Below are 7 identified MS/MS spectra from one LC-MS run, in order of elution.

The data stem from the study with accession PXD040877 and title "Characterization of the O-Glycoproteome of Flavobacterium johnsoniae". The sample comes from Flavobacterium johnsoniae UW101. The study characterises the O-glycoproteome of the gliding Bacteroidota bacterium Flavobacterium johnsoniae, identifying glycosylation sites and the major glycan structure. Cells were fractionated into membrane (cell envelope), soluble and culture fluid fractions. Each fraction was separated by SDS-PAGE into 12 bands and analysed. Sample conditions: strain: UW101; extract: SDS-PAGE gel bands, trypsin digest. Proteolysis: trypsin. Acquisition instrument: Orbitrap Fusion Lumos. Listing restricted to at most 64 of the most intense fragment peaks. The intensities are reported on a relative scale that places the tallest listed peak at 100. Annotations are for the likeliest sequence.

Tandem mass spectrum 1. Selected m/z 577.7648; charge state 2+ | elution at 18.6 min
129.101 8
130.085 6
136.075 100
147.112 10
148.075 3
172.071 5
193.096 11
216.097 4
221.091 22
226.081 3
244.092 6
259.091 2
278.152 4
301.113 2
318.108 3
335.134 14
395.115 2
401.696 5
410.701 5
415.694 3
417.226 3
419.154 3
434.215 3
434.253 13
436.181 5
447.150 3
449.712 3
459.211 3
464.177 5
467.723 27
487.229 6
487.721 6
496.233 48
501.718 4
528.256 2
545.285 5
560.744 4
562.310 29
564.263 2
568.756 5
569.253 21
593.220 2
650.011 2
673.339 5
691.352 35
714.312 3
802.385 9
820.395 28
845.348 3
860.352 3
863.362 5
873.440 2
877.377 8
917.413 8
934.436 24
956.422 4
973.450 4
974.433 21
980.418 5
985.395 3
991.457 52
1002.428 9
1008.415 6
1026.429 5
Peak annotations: 147.112 y1 | 278.152 y2 | 434.253 y3 | 562.310 y4 | 691.352 y5 | 820.395 y6 | 410.701 y6++ | 934.436 y7 | 467.723 y7++ | 991.457 y8 | 496.233 y8++ | 221.091 b2 | 335.134 b3 | 464.177 b4 | 593.220 b5 | 877.377 b7 | 1008.415 b8 | 129.101 y1-H2O | 130.085 y1-NH3 | 417.226 y3-NH3 | 545.285 y4-NH3 | 673.339 y5-H2O | 802.385 y6-H2O | 401.696 y6-H2O++ | 917.413 y7-NH3 | 459.211 y7-NH3++ | 973.450 y8-H2O | 974.433 y8-NH3 | 487.229 y8-H2O++ | 487.721 y8-NH3++ | 318.108 b3-NH3 | 447.150 b4-NH3 | 860.352 b7-NH3 | 193.096 a2 | 436.181 a4 | 980.418 a8 | 568.756 parent-H2O++ | 569.253 parent-NH3++ | 172.071 internal-GN | 216.097 internal-NE-CO | 226.081 internal-NE-H2O | 244.092 internal-NE | 259.091 internal-EE | 301.113 internal-GNE | 136.075 immonium Y
Top candidate: YGNEEQRMK - 0.99
Modified residues: none; Theoretical neutral mass: 1153.5186 Da; Error: -3.1 ppm; Share of listed intensity explained: 90%; Backbone bonds with an ion: 8 of 8; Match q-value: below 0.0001

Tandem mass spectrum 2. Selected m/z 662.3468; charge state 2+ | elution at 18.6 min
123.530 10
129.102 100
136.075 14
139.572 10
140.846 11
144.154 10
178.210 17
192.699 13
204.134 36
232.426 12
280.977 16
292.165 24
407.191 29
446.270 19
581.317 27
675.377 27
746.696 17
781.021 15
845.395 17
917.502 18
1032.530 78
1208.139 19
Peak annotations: 204.134 y2 | 446.270 y4 | 675.377 y6 | 917.502 y8 | 1032.530 y9 | 292.165 b2 | 407.191 b3 | 129.102 y1-H2O | 136.075 immonium Y
Top candidate: YKDELTQNKGK - 0.99
Modified residues: none; Theoretical neutral mass: 1322.6830 Da; Error: -3.0 ppm; Share of listed intensity explained: 64%; Backbone bonds with an ion: 5 of 10; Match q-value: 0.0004

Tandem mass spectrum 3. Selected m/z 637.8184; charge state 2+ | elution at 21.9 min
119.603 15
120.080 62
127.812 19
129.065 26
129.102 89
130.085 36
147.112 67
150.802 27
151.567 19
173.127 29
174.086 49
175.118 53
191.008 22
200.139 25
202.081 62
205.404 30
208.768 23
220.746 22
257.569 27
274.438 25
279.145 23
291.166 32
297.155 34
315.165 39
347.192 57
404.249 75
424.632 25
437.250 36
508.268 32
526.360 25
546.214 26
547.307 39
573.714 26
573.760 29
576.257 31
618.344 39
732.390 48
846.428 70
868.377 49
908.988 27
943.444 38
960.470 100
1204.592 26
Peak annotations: 147.112 y1 | 347.192 y3 | 547.307 y5 | 618.344 y6 | 732.390 y7 | 846.428 y8 | 960.470 y9 | 202.081 b2 | 315.165 b3 | 129.102 y1-H2O | 130.085 y1-NH3 | 943.444 y9-NH3 | 297.155 b3-H2O | 174.086 a2
Top candidate: NSLNNNATVAEK - 0.99
Modified residues: none; Theoretical neutral mass: 1273.6262 Da; Error: -3.1 ppm; Share of listed intensity explained: 46%; Backbone bonds with an ion: 8 of 11; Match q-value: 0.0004

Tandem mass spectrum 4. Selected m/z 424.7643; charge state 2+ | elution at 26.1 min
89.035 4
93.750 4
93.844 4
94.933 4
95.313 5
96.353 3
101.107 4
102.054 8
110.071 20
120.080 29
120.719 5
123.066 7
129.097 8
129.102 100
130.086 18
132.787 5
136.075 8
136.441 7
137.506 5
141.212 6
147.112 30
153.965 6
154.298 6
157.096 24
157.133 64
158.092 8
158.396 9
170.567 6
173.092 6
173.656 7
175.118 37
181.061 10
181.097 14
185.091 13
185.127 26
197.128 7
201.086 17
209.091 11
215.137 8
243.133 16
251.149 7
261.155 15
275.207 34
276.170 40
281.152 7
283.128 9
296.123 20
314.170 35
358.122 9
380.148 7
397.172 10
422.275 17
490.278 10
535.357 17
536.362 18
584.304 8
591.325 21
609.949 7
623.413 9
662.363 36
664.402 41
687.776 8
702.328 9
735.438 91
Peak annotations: 147.112 y1 | 275.207 y2 | 422.275 y3 | 535.357 y4 | 664.402 y5 | 735.438 y6 | 185.127 b2 | 314.170 b3 | 129.102 y1-H2O | 130.086 y1-NH3 | 157.133 a2 | 101.107 immonium K | 102.054 immonium E | 120.080 immonium F
Top candidate: IAELFKK - 0.99
Modified residues: none; Theoretical neutral mass: 847.5167 Da; Error: -3.2 ppm; Share of listed intensity explained: 48%; Backbone bonds with an ion: 6 of 6; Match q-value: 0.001

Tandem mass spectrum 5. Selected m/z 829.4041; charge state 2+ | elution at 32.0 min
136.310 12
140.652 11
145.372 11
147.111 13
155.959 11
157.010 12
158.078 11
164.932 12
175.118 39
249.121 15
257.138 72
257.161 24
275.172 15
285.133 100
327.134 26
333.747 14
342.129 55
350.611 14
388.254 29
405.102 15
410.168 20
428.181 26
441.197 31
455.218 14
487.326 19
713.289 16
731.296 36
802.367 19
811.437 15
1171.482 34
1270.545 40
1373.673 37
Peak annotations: 147.111 y1 | 275.172 y2 | 388.254 y3 | 487.326 y4 | 1373.673 y12 | 285.133 b2 | 731.296 b6 | 1171.482 b10 | 1270.545 b11 | 257.161 y2-H2O | 713.289 b6-H2O | 257.138 a2 | 249.121 internal-FT | 342.129 internal-PDE | 441.197 internal-DEVP
Top candidate: HFTTDEVPDEVIQK - 0.90
Modified residues: none; Theoretical neutral mass: 1656.7995 Da; Error: -3.5 ppm; Share of listed intensity explained: 66%; Backbone bonds with an ion: 6 of 13; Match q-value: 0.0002

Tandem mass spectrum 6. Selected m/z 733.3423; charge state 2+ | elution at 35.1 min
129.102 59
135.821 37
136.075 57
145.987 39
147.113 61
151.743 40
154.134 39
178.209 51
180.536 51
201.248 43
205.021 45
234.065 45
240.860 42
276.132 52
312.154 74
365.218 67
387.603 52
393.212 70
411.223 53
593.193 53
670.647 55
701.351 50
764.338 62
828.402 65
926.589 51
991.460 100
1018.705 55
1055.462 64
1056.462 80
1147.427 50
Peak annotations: 147.113 y1 | 365.218 y3 | 764.338 y6 | 1055.462 y8 | 312.154 b3 | 411.223 b4 | 129.102 y1-H2O | 828.402 y7-CH4SO | 991.460 y8-CH4SO | 393.212 b4-H2O | 136.075 immonium Y | 1056.462 y8 13C
Top candidate: (-17.03)-QISVYQDHM(+15.99)FAK - 0.90
Modified residues: cyclisation to pyroglutamate on the N-terminus and oxidation on M9; Theoretical neutral mass: 1464.6708 Da; Error: -0.5 ppm; Share of listed intensity explained: 49%; Backbone bonds with an ion: 5 of 11; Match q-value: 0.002

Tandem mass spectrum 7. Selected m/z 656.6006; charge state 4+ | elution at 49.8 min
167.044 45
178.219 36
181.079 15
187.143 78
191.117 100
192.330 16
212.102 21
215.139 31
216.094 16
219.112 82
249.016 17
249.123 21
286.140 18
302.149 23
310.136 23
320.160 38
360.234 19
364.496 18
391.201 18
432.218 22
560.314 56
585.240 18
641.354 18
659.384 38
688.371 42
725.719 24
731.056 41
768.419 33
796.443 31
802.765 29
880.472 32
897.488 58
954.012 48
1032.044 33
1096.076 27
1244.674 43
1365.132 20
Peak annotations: 360.234 y3 | 560.314 y5 | 659.384 y6 | 796.443 y7 | 897.488 y8 | 1244.674 y11 | 768.419 y13++ | 1096.076 y19++ | 731.056 y19+++ | 219.112 b2 | 320.160 b3 | 880.472 y8-NH3 | 302.149 b3-H2O | 191.117 a2 | 187.143 internal-TL-CO | 215.139 internal-TL | 249.123 internal-FT | 286.140 internal-EGV
Top candidate: AFTLEGVEQIYKTFVTHVAEGRK - 0.90
Modified residues: none; Theoretical neutral mass: 2622.3806 Da; Error: -2.8 ppm; Share of listed intensity explained: 62%; Backbone bonds with an ion: 10 of 22; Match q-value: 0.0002